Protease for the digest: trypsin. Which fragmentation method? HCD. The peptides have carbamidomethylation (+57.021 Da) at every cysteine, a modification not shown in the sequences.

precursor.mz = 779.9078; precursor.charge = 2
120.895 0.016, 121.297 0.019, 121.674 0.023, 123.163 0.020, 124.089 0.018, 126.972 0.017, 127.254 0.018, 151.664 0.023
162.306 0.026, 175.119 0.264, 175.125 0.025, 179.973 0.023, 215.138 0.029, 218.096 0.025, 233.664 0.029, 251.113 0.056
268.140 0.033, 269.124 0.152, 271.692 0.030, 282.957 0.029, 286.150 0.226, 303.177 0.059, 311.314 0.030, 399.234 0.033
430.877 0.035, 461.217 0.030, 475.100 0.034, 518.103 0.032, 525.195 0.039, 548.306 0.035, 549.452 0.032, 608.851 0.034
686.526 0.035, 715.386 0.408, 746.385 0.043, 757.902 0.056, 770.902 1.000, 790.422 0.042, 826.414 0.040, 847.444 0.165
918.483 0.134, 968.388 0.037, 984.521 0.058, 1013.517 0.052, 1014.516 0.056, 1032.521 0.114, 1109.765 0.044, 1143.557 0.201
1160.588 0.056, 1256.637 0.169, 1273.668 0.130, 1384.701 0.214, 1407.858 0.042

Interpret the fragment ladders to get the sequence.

Taking the precursor at m/z 779.9078 with its charge of 2+, we get a neutral mass of 1557.801 Da.

y series | from C-terminus | start H2O + H+ (19.018):
y1 175.119: +156.101 = R
y2 303.177: +128.058 = Q
y? 790.422: +487.245 = unidentified residues
y? 847.444: +57.022 = G
y? 918.483: +71.039 = A
y? 1032.521: +114.038 = N
y? 1160.588: +128.067 = Q
y? 1273.668: +113.080 = L/I
Final y -> MH+: 285.14 = a gap, perhaps E + R, or V + W

b series, reading in from the N-terminus, initial value a proton (1.007):
b2 286.150: +285.143 = a gap, perhaps E + R, or V + W
b3 399.234: +113.084 = L/I
b? 826.414: +427.180 = unidentified residues
b? 1143.557: +317.143 = unidentified residues
b? 1256.637: +113.080 = L/I
b? 1384.701: +128.064 = Q
MH+ - H2O - last b ion: 156.10 = R

Between the cleavages of b 826.414 and y 790.422, by the precursor mass: 57.02 = G

These singly charged ions give only part of the sequence: [gap 285.143]LQNAGG[gap 317.143]LQR. Each L may be isoleucine.

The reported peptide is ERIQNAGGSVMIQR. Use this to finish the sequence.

ER accounts for the 285.143 gap (calc. 285.144).
SVM accounts for the 317.143 gap (calc. 317.141).
The whole peptide comes to 1557.805 Da, against 1557.801 measured.

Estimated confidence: very high
Explained peaks: 175.119 = y1 | 268.140 = b2-H2O | 269.124 = b2-NH3 | 286.150 = b2 | 303.177 = y2 | 399.234 = b3 | 715.386 = y13++ | 770.902 = p-H2O++ | 790.422 = y7 | 826.414 = b8 | 847.444 = y8 | 918.483 = y9 | 1014.516 = y10-H2O | 1032.521 = y10 | 1143.557 = b11 | 1160.588 = y11 | 1256.637 = b12 | 1273.668 = y12 | 1384.701 = b13